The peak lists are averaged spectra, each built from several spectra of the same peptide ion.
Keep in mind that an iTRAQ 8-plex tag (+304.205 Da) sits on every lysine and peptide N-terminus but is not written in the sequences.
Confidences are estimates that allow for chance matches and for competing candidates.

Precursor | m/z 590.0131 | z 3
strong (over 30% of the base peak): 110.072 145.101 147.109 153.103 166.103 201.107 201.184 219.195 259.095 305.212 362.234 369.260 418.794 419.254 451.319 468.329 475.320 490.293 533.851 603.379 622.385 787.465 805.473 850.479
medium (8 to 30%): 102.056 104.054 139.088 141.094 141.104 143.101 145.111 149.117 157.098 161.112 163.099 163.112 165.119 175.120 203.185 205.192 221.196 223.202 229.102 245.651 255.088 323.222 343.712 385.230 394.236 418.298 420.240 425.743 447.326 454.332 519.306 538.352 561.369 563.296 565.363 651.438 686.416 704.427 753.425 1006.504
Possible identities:
1) NALTTLPMGGGK 0.99
Modified residues: only the fixed ones
Elemental formula: C63[13C]14H134N20[15N]2O22S
Theoretical neutral mass: 1767.0174 Da
Intensity explained: 29%
Bond coverage: 10 of 11
Protein: NADP-specific glutamate dehydrogenase (gdhA, P00370)
Position in protein: 117-128
Organism: Escherichia coli
Order not shown by the fragments: none
Assigned peaks:
- M immonium, 104.054
- tag ion, 305.212
- b1, 419.254
- y6++, 425.743
- y1, 451.319
- b2, 490.293
- y3, 565.363
- b3, 603.379
- y4, 622.385
- b4-H2O, 686.416
- b4, 704.427
- y5, 753.425
- b5-H2O, 787.465
- b5, 805.473
- y6, 850.479

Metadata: Origin (species): Escherichia coli. The method of fragmentation was HCD.